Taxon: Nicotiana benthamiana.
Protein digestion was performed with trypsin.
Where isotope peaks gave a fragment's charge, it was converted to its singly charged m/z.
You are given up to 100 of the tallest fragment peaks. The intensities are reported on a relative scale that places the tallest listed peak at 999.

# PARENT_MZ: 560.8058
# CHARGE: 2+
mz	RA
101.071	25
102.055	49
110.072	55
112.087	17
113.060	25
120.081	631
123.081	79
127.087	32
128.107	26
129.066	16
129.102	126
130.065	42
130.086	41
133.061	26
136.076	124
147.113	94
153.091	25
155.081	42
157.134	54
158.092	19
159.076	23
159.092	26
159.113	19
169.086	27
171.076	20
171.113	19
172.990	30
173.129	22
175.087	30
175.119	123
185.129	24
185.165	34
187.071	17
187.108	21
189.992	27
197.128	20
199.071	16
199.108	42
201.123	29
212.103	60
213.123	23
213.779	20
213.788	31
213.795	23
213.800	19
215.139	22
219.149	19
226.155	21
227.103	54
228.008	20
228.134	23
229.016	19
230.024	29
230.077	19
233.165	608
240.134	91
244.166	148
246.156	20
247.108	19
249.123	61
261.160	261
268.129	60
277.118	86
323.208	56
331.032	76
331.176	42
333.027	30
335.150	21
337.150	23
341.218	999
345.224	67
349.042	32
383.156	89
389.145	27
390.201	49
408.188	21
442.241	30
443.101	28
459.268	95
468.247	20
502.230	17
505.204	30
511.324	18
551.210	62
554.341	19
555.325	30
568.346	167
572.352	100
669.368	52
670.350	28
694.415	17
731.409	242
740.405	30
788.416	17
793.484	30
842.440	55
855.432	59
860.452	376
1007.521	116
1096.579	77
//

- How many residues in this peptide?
  Length: 10 residues.

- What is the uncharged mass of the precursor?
  1119.597 Da, found by subtracting 1.00728 from the m/z and multiplying the difference by 2.

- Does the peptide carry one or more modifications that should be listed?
  No, none.

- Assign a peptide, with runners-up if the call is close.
  LFEYGGLPPK (confidence 0.99)

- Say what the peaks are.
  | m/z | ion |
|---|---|
| 147.113 | y1 |
| 244.166 | y2 |
| 341.218 | y3 |
| 511.324 | y5 |
| 568.346 | y6 |
| 731.409 | y7 |
| 860.452 | y8 |
| 1007.521 | y9 |
| 261.160 | b2 |
| 390.201 | b3 |
| 129.102 | y1-18 |
| 130.086 | y1-17 |
| 226.155 | y2-18 |
| 323.208 | y3-18 |
| 842.440 | y8-18 |
| 233.165 | a2 |
| 171.113 | internal GL |
| 228.134 | internal GGL |
| 249.123 | internal FE-28 |
| 277.118 | internal FE |
| 102.055 | imm. E |
| 120.081 | imm. F |
| 136.076 | imm. Y |

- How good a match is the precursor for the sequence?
  From the calculated m/z, 560.8055, an error of +0.5 ppm follows.

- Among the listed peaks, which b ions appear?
  b2 and b3.

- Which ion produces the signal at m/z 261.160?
  The ion observed at m/z 261.160 is b2. It represents the first 2 residues (LF), charge 1+.